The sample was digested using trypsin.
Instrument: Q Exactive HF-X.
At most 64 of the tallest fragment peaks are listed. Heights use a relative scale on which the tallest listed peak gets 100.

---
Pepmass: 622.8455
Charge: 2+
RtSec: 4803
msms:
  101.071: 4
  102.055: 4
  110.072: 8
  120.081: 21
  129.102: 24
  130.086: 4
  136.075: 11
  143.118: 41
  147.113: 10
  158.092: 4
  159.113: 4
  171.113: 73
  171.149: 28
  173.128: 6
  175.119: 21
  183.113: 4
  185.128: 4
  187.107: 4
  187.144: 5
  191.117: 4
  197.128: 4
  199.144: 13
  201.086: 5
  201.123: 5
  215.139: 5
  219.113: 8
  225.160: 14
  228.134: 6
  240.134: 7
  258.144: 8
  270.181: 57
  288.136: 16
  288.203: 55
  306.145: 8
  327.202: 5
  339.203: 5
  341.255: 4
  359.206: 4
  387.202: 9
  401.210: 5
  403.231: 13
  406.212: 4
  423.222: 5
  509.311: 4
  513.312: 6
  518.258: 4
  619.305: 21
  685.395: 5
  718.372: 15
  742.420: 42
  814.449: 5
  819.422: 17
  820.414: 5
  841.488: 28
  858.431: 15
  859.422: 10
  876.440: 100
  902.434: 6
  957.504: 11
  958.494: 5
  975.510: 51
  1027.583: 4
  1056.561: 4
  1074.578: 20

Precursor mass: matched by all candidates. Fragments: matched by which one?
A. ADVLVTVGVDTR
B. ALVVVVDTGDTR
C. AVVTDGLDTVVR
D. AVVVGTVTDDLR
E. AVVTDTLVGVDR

Answer: D
Matched b and y ions stand at 1 for A, 2 for B, 5 for C, 12 for D and 5 for E.

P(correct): 99%
Annotated peaks: y1+ (175.119) | y2+ (288.203) | y3+ (403.231) | y4+ (518.258) | y5+ (619.305) | y6+ (718.372) | y7+ (819.422) | y8+ (876.440) | y9+ (975.510) | y10+ (1074.578) | b2+ (171.113) | b3+ (270.181) | y1-NH3+ (158.092) | y7-H2O++ (401.210) | y8-H2O+ (858.431) | y8-NH3+ (859.422) | y10-H2O+ (1056.561) | b6-H2O+ (509.311) | a2+ (143.118) | internal VV-CO (171.149) | internal TV-CO (173.128) | internal TV-H2O (183.113) | internal VV (199.144) | internal TV (201.123) | internal VGT-H2O (240.134) | internal VGT (258.144)